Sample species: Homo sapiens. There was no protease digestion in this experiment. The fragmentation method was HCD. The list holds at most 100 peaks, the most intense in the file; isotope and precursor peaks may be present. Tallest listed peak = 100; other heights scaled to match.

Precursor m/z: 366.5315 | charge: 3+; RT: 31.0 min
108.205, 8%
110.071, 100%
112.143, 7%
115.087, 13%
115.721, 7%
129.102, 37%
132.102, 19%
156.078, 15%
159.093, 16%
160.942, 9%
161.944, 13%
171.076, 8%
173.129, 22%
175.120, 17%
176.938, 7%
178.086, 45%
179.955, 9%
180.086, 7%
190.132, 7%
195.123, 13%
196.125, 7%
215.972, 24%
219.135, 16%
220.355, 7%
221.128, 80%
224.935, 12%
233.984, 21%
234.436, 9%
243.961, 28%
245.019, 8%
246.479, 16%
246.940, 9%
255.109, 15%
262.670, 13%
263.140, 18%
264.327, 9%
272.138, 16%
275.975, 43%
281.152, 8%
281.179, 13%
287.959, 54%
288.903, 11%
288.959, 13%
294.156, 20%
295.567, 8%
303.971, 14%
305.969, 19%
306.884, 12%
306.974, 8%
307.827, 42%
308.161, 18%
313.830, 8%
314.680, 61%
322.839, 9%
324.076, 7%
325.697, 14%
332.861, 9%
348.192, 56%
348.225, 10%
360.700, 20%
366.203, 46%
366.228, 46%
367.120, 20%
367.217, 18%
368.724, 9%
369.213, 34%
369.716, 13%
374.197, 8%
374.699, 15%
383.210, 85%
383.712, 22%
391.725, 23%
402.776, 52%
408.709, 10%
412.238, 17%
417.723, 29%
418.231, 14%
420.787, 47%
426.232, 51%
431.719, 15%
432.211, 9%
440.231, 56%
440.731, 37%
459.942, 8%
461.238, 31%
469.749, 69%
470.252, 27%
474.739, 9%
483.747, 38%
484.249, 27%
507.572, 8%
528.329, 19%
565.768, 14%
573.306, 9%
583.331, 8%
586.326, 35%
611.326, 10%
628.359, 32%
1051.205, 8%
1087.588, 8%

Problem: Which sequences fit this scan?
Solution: DRLSRHNSI (confident)

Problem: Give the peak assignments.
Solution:
- immonium H, 110.071
- y1, 132.102
- y2, 219.135
- b2-NH3, 255.109
- b2, 272.138
- b5^2, 314.680
- b6-NH3^2, 374.699
- b6^2, 383.210
- b6^2 M+1, 383.712
- b7-NH3^2, 431.719
- b7^2, 440.231
- b7^2 M+1, 440.731
- b8-H2O^2, 474.739
- b8^2, 483.747
- b8^2 M+1, 484.249
- b5-NH3, 611.326
- b5, 628.359

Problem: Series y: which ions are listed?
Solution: y1 and y2.